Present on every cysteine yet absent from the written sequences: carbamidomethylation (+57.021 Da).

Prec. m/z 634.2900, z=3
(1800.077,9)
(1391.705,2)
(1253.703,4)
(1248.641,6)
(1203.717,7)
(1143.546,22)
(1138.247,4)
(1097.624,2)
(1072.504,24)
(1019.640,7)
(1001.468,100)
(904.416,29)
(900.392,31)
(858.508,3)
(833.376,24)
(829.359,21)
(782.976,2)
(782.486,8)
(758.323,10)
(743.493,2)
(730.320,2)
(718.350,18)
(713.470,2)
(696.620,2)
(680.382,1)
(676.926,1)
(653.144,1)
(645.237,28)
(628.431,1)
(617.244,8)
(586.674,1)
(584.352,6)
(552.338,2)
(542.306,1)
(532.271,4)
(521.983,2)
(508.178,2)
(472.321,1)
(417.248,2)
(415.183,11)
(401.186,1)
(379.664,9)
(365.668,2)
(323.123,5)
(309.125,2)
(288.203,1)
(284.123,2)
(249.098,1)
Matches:
1. [-17.0265]-QHSDGHLAAPADWDELR, high, 99%
PTMs: cyclisation to pyroglutamate on the N-terminus; Formula: C82H117N25O28; Monoisotopic mass: 1899.8500 Da; Share of listed intensity explained: 80%; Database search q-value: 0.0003; Source protein: Cell wall hydroxyproline-rich glycoprotein (LOC112279726, A0A2K1KXD6); Residues: 513-529; Protein's organism: Physcomitrium patens
Peaks accounted for: {"249.098": "b2", "284.123": "int PAD", "288.203": "y2", "323.123": "b6++", "379.664": "b7++", "415.183": "b8++", "417.248": "y3", "508.178": "b5", "532.271": "y4", "617.244": "a6", "645.237": "b6", "718.350": "y5", "758.323": "b7", "829.359": "b8", "833.376": "y6", "900.392": "b9", "904.416": "y7", "1001.468": "y8", "1072.504": "y9", "1143.546": "y10"}

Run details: The origin of the sample is Physcomitrium patens. The peptides result from digestion with trypsin. Data were collected on LTQ Orbitrap Velos.